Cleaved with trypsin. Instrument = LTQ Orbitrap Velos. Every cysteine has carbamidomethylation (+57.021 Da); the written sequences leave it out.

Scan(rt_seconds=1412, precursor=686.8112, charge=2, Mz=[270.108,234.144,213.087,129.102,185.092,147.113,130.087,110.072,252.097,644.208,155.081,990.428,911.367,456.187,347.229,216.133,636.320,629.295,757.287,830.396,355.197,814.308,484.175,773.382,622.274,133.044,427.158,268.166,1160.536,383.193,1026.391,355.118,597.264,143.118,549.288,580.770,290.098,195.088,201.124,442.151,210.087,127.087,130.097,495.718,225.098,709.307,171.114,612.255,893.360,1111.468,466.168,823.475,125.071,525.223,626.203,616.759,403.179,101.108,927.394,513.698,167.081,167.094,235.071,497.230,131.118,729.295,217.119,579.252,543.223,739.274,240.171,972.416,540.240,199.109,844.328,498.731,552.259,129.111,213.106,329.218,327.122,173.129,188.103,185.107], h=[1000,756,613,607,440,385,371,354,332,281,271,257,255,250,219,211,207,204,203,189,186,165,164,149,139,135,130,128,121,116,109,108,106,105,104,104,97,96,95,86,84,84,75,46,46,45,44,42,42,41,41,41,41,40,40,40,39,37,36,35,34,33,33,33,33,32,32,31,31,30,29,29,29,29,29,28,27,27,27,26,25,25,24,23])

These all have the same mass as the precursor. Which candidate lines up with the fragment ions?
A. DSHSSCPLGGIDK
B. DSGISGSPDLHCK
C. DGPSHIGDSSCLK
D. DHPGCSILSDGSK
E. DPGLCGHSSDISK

DPGLCGHSSDISK, choice E.

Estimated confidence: 99%
Identified fragments: b3 (270.108), y2 (234.144), b2 (213.087), y1-H2O (129.102), a2 (185.092), y1 (147.113), y1-NH3 (130.087), immonium H (110.072), b3-H2O (252.097), PG internal (155.081), y9 (990.428), b9 (911.367), b9²⁺ (456.187), y3 (347.229), y2-H2O (216.133), y6 (636.320), y12²⁺ (629.295), y8 (830.396), a4 (355.197), y7 (773.382), PGLCGH internal (622.274), immonium C(cam) (133.044), HSSD internal (427.158), PGL internal (268.166), y11 (1160.536), b4 (383.193), b10 (1026.391), CGH internal (355.118), GL-CO internal (143.118), y5 (549.288), y11²⁺ (580.770), SSD internal (290.098), GH internal (195.088), IS internal (201.124), CGHS internal (442.151), PG-CO internal (127.087), y9²⁺ (495.718), HS internal (225.098), GL internal (171.114), b9-H2O (893.360), SSDI internal (403.179), immonium K (101.108), b10²⁺ (513.698), GH-CO internal (167.094), y2-NH3 (217.119), b5 (543.223), y9-H2O (972.416), y10²⁺ (552.259), y3-H2O (329.218), IS-CO internal (173.129)